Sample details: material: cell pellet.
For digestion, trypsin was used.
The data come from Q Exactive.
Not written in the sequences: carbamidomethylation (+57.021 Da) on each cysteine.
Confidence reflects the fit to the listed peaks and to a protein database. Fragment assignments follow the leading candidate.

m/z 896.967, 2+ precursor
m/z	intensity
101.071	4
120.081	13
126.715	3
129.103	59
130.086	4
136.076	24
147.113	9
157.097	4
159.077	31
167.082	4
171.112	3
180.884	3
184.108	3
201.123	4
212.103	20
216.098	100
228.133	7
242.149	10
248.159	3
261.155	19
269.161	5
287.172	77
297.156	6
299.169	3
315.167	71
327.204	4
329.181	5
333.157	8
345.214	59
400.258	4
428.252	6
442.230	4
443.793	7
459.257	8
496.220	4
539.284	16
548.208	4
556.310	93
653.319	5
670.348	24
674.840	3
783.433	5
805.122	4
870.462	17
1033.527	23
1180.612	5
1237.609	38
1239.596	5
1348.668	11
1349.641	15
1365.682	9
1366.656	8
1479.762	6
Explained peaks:
y1+ +K 147.113
y2+ +T 248.159
y3+ +P 345.214
y4+ +N 459.257
y6+ +NP 670.348
y7+ +L 783.433
y8+ +S 870.462
y9+ +Y 1033.527
y10+ +F 1180.612
y12+ +QG 1365.682
b2+ +SA 159.077
b3+ +G 216.098
b4+ +V 315.167
b5+ +I 428.252
b6+ +Q 556.310
b12+ 1237.609
y1-H2O+ 129.103
y1-NH3+ 130.086
y3-H2O+ 327.204
y4-NH3+ 442.230
y6-NH3+ 653.319
y12-NH3+ 1348.668
y12-NH3++ 674.840
b4-H2O+ 297.156
b6-NH3+ 539.284
a4+ 287.172
a5+ 400.258
internal-GV 157.097
internal-NP-CO 184.108
internal-SL 201.123
internal-NP 212.103
internal-LN 228.133
internal-IQ 242.149
internal-IQG 299.169
internal-QGF 333.157
internal-QGFY 496.220
Q immonium 101.071
F immonium 120.081
Y immonium 136.076
Proposed sequence: SAGVIQGFYSLNPNPTK
Estimated confidence: 0.99
Molecular formula: C81H125N21O25 | Calculated monoisotopic mass: 1791.9155 Da | Share of listed intensity explained: 90% | Bonds covered: 15 of 16 | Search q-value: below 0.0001 | Neutral mass: 1791.919 Da